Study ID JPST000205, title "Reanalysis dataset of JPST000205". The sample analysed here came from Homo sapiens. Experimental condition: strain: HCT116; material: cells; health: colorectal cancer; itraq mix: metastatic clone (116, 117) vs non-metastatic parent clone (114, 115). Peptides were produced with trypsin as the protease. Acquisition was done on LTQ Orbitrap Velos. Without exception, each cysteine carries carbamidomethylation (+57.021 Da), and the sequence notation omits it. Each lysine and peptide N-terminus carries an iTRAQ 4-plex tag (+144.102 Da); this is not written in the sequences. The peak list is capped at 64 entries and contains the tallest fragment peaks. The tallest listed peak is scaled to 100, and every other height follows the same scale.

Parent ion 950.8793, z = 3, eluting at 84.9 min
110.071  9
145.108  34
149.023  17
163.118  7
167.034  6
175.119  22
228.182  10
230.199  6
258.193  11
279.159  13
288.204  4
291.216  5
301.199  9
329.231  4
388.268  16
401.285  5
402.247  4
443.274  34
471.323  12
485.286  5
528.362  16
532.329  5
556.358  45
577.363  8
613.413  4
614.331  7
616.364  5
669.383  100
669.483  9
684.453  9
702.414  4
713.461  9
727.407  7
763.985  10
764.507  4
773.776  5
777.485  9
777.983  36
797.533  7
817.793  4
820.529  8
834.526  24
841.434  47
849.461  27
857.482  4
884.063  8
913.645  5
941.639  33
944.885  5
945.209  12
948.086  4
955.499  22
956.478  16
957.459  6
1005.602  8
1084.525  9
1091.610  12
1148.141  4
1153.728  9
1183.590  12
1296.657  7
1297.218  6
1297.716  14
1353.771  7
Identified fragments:
m/z 175.119: y1 +R
m/z 288.204: y2 +I
m/z 401.285: y3 +I
m/z 532.329: y4 +M
m/z 669.383: y5 +H
m/z 841.434: y7 +GD
m/z 1084.525: y9 +QD
m/z 1183.590: y10 +V
m/z 849.461: y13(2+) +KEI
m/z 955.499: y15(2+) +PD
m/z 1148.141: y17(2+) +LK
m/z 1297.218: y20(2+) +ANL
m/z 258.193: b1 +I
m/z 329.231: b2 +A
m/z 443.274: b3 +N
m/z 556.358: b4 +L
m/z 941.639: b6 +LK
m/z 471.323: b6(2+)
m/z 1153.728: b8 +PD
m/z 577.363: b8(2+)
m/z 713.461: b9(2+) +K
m/z 777.983: b10(2+) +E
m/z 834.526: b11(2+) +I
m/z 884.063: b12(2+) +V
m/z 948.086: b13(2+) +Q
m/z 1005.602: b14(2+) +D
m/z 230.199: a1
m/z 528.362: a4
m/z 913.645: a6
m/z 944.885: parent-18(3+)
m/z 945.209: parent-17(3+)
m/z 402.247: int(KE)
m/z 485.286: int(KPD)
m/z 613.413: int(NLLK)
m/z 614.331: int(PDKE)
m/z 727.407: int(PDKEI)
m/z 110.071: immonium H
m/z 145.108: cleaved tag
m/z 1297.716: y20(2+) isotope
Putative IDs:
* IANLLKPDKEIVQDGDHMIIR [0.99]
Modifications: only the fixed ones; Chemical formula: C118[13C]9H216N33[15N]3O35S; Explained intensity: 75%; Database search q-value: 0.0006; Taxon: Homo sapiens; Precursor neutral mass: 2849.616 Da; Order not shown by the fragments: L5-K6, P7-D8, G15-D16